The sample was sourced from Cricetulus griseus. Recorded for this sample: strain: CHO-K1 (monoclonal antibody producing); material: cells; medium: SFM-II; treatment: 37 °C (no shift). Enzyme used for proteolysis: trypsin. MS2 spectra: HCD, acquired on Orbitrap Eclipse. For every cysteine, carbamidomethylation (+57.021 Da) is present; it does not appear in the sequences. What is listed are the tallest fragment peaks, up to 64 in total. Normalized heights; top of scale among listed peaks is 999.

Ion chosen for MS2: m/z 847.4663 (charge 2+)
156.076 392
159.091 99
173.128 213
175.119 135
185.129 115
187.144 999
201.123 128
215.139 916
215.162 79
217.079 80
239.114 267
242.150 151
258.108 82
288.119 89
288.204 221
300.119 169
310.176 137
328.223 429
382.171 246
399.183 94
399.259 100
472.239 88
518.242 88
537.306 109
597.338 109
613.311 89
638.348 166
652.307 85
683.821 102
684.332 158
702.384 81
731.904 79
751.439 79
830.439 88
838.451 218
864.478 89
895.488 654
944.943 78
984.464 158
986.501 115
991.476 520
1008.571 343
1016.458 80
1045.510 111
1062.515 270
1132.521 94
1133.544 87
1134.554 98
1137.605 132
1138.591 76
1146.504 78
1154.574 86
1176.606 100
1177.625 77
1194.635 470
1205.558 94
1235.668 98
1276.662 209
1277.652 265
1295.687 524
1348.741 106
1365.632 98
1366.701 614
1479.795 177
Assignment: TILATGELGSLTNIYK (very strong)
Elemental formula: C76H128N18O25
Share of listed intensity explained: 57%
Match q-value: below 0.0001
Precursor neutral mass: 1692.918 Da
Labelled peaks: a2 (187.144) | b2 (215.139) | y8 (895.488) | y13 (1366.701) | y12 (1295.687) | y11 (1194.635) | b3 (328.223) | y9 (1008.571) | y12-18 (1277.652) | y7 (838.451) | int. SL-28 (173.128) | y14 (1479.795) | y5 (638.348) | y2 (310.176) | y10 (1137.605) | int. SL (201.123) | int. LA (185.129) | y4 (537.306) | y11-18 (1176.606) | b4 (399.259) | int. TGE (288.119) | y6 (751.439) | y14-17^2 (731.904) | y11-17 (1177.625)